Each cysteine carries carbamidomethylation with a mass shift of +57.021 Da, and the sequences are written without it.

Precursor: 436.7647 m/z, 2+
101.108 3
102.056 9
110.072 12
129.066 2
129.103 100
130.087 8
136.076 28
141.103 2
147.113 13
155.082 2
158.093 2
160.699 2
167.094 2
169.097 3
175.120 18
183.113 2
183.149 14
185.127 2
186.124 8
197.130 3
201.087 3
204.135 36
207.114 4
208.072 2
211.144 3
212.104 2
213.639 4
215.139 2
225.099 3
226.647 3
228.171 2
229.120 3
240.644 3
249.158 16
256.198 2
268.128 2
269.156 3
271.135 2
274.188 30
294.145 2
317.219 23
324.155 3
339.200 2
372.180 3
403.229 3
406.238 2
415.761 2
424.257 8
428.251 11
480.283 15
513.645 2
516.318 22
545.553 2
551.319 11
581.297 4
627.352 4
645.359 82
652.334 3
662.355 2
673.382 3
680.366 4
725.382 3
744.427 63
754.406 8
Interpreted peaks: 101.108 a1, 102.056 immonium E, 158.093 y1-NH3, 175.120 y1, 211.144 b2-NH3, 226.647 b4-H2O 2+, 228.171 b2, 274.188 y2, 339.200 b3-H2O, 372.180 internal ELE, 403.229 y3, 428.251 prec-NH3 2+, 516.318 y4, 627.352 y5-H2O, 645.359 y5, 744.427 y6
Top hit: KVELEVR (confidence 99%)
PTMs: none | Chemical formula: C38H69N11O12 | Theoretical neutral mass: 871.5127 Da | Precursor error: +2.4 ppm | Share of listed intensity explained: 40% | Cleavages seen: 6 of 6 | Protein match: Integrin beta-3 (ITGB3, P05106) | Species: Homo sapiens | Specificity: one end was not made by the enzyme

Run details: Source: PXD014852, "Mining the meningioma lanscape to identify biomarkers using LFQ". This sample is of Homo sapiens origin. Recorded for this sample: material: brain tumor tissue; clinical group: meningioma. The proteins had been digested by trypsin. How were the spectra acquired? On Q Exactive, using HCD.